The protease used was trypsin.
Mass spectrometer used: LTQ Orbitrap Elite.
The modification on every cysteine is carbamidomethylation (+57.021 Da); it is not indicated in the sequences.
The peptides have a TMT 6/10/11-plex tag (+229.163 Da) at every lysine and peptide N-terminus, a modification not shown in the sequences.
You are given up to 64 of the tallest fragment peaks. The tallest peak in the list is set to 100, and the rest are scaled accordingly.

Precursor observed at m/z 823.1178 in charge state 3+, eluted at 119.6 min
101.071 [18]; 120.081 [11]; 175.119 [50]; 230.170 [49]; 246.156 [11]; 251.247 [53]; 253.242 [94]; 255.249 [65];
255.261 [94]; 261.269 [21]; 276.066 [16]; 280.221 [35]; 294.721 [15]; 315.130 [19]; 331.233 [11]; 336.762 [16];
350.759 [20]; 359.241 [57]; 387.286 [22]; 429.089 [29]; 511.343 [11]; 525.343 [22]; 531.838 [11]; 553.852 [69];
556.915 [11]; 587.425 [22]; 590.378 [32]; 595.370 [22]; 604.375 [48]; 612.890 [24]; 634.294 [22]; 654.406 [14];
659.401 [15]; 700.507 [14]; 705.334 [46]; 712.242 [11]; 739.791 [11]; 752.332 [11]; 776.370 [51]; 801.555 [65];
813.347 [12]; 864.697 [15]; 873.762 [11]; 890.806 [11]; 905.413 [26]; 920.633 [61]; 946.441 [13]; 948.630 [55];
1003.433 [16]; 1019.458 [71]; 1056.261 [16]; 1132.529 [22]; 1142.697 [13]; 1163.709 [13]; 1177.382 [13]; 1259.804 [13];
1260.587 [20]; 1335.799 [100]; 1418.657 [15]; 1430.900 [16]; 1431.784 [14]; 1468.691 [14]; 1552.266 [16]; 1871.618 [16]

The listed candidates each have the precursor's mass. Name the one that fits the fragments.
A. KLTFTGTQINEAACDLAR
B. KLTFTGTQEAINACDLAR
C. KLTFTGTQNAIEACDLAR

Answer A: KLTFTGTQINEAACDLAR. b and y ions that find a matching peak: 20 for A, 17 for B and 17 for C.

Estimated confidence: high
Assigned peaks:
- 175.119: y1
- 246.156: y2
- 359.241: y3
- 634.294: y5
- 705.334: y6
- 776.370: y7
- 905.413: y8
- 1019.458: y9
- 1132.529: y10
- 1260.587: y11
- 1418.657: y13
- 587.425: b1
- 700.507: b2
- 350.759: b2^2
- 801.555: b3
- 948.630: b4
- 525.343: b5^2
- 553.852: b6^2
- 604.375: b7^2
- 1335.799: b8
- 595.370: b7-H2O^2
- 659.401: b8-H2O^2
- 920.633: a4
- 276.066: int. CD
- 315.130: int. NEA
- 101.071: imm(Q)
- 120.081: imm(F)
- 230.170: whole tag